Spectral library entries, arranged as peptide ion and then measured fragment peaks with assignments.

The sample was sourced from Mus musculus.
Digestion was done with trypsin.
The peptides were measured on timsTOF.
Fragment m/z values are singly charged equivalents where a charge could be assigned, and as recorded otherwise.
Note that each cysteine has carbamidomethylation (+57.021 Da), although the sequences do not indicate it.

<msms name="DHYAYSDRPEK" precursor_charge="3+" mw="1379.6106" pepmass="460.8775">
<masses>101.072 102.055 110.072 112.087 115.087 120.081 129.103 130.086 136.076 141.103 143.118 147.113 157.133 159.113 171.076 173.129 175.119 177.102 183.113 183.149 187.107 197.128 201.123 203.102 207.113 212.139 225.099 228.134 231.098 235.083 235.108 236.066 236.139 240.097 253.093 258.144 261.157 265.158 282.181 406.200 407.737 416.155 438.731 442.236 443.225 447.718 487.193 493.237 498.241 507.364 535.360 564.765 609.270 621.295 626.301 648.339 720.357 731.368 748.328 807.395 894.425 965.532 1200.681 1379.795</masses>
<heights>255 88 574 49 46 103 999 406 998 140 140 449 115 75 66 115 299 105 60 45 117 143 204 42 329 42 175 91 46 107 137 154 159 50 663 87 56 43 42 73 60 138 66 80 138 54 105 294 213 81 44 45 56 270 93 58 139 225 52 159 101 44 121 54</heights>
<ion>"" "imm. E" "imm. H" "imm. R-NH3" "" "" "y1-H2O+" "y1-NH3+" "imm. Y" "" "" "y1+" "" "" "" "" "" "" "" "" "y3++" "" "" "" "YA-CO internal" "" "a2+" "" "" "b2-H2O+" "YA internal" "" "" "" "b2+" "y2-H2O+" "" "y4++" "" "" "" "b3+" "" "" "" "y7++" "b4+" "" "" "" "" "y9++" "" "" "" "" "" "y6+" "" "" "y7+" "" "" ""</ion>
</msms>
Certainty: secure

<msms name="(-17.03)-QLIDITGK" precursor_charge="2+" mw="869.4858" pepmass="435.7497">
<masses>69.071 70.066 72.082 74.061 84.045 84.081 86.097 87.056 88.040 98.985 100.113 101.071 102.055 110.072 114.055 119.082 120.081 129.102 130.065 130.086 132.102 136.076 143.118 147.113 157.134 159.092 165.055 169.134 175.119 177.103 182.081 183.113 185.128 185.165 197.128 199.181 200.140 201.124 204.134 213.160 215.138 223.108 227.175 229.119 231.113 242.113 255.145 262.085 269.113 284.160 288.203 305.182 322.137 338.207 375.170 385.257 387.207 403.231 418.266 488.257 533.293 611.424 685.480 743.438</masses>
<heights>24 238 282 48 56 88 999 16 17 86 275 33 36 38 11 17 160 87 16 27 28 215 43 44 38 21 100 22 42 10 207 11 20 37 66 26 20 56 52 12 11 38 11 34 32 12 12 46 64 47 61 90 25 10 123 13 11 30 21 27 68 15 13 62</heights>
<ion>"" "" "" "imm. T" "a1+" "imm. K-NH3" "imm. L/I" "" "imm. D" "" "" "imm. Q" "" "" "" "" "" "y1-H2O+" "" "y1-NH3+" "" "" "" "y1+" "" "" "" "" "" "" "" "" "" "" "a2+" "" "" "y4-NH3++" "y2+" "" "" "" "" "" "" "" "" "" "" "" "" "y3+" "" "b3+" "" "" "" "" "y4+" "" "y5+" "" "" ""</ion>
</msms>
Certainty: secure